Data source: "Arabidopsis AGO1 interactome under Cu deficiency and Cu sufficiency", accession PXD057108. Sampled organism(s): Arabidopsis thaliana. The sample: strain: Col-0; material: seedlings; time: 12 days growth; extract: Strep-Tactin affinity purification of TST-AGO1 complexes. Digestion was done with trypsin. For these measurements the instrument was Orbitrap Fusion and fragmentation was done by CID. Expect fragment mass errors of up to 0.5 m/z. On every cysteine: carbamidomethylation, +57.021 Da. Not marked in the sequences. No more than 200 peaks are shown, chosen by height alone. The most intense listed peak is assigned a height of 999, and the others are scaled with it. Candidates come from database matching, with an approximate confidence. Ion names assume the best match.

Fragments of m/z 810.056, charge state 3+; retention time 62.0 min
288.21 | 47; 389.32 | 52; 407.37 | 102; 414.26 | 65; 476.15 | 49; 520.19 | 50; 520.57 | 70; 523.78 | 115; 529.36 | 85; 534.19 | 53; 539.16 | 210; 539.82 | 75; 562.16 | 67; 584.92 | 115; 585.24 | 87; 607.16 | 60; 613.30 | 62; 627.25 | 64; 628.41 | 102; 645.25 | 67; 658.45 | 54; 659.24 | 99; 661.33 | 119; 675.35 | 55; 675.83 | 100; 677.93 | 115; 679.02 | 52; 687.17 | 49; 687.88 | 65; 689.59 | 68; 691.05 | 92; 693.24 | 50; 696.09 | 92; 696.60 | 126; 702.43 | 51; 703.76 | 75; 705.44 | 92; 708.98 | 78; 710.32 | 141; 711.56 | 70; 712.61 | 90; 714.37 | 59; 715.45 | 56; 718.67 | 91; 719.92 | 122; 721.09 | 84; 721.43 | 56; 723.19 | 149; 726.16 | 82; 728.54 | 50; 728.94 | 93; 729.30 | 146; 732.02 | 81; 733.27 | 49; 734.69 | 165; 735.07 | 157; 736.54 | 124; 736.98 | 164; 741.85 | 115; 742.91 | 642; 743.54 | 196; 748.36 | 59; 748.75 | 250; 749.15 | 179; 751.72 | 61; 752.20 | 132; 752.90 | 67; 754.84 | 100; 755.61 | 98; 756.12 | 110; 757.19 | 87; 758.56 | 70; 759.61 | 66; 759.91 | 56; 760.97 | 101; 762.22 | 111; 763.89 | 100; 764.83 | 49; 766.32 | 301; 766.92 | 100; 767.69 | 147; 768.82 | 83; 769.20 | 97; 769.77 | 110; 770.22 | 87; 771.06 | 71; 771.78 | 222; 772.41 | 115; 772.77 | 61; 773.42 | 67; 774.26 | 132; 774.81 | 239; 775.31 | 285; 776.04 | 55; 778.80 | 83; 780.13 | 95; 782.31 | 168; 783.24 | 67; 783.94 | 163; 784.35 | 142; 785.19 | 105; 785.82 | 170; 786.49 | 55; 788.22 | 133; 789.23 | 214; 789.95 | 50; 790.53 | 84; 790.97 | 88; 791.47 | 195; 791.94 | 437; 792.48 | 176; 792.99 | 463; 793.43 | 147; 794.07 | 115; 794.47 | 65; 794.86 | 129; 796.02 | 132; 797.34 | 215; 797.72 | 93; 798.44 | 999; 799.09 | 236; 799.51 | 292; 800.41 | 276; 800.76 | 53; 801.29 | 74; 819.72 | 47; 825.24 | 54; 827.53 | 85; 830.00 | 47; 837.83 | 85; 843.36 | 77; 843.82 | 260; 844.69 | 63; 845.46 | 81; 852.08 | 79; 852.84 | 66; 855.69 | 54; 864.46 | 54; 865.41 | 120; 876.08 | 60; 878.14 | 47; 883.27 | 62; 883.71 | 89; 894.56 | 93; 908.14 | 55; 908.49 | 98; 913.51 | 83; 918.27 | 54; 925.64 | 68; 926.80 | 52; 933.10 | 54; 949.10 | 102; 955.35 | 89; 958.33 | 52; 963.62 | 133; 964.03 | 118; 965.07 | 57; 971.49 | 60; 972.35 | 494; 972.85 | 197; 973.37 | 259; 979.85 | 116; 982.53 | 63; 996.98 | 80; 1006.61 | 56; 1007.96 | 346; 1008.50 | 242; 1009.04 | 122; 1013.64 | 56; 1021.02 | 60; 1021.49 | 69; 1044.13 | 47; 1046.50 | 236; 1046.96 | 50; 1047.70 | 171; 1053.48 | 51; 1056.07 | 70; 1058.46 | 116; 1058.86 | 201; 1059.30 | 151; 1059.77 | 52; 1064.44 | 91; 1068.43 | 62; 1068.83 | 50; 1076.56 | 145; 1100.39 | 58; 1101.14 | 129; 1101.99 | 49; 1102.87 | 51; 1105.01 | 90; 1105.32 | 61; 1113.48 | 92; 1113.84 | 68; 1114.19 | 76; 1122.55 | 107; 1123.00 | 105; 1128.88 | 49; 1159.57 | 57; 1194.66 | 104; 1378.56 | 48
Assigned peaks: y_7 790.53; y_14++ 792.99; y_16++ 908.49; y_17++ 972.35; y_18++ 1007.96; y_19++ 1058.46; y_20++ 1122.55; b_4 414.26; b_6 613.30; y_20-H2O+++ 742.91; y_13++ or b_13++ 719.92; b_14++ or y_14-H2O++ 784.35
Leading candidate: LAQTAQETFGDFEEAVEKDATK [90%]
Intensity explained: 12%
Bonds covered: 7 of 21
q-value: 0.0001
Measured neutral mass: 2427.146 Da
Order not fixed by the main ion series: L1-A2, E7-T8, F9-A15, V16-K22